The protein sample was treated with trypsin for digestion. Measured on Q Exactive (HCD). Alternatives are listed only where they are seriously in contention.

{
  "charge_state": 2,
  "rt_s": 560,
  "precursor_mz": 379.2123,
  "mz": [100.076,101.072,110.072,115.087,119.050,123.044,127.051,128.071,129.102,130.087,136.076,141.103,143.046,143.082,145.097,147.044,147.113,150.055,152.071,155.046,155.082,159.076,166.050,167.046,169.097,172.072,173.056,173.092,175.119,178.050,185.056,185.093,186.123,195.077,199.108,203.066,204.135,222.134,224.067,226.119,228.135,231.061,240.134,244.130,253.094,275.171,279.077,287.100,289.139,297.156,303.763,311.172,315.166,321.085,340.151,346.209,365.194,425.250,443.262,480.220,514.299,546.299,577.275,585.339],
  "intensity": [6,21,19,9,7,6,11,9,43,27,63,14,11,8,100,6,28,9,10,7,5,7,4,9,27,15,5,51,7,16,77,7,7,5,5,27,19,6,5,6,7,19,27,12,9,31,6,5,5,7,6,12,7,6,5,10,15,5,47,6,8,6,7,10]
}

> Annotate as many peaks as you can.
147.113 (y1 +K); 204.135 (y2 +G); 275.171 (y3 +A); 346.209 (y4 +A); 443.262 (y5 +P); 222.134 (y5²⁺); 514.299 (y6 +A); 585.339 (y7 +A); 173.092 (b2 +TA); 244.130 (b3 +A); 315.166 (b4 +A); 129.102 (y1-H2O); 130.087 (y1-NH3); 186.123 (y2-H2O); 155.082 (b2-H2O); 226.119 (b3-H2O); 297.156 (b4-H2O); 145.097 (a2); 240.134 (int AAP); 311.172 (int AAAP)

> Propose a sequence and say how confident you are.
1. TAAAPAAGK | 99%

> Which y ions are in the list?
y1, y2, y3, y4, y5, y6 and y7.

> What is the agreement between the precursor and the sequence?
Calculated m/z: 379.2138; error: -3.9 ppm.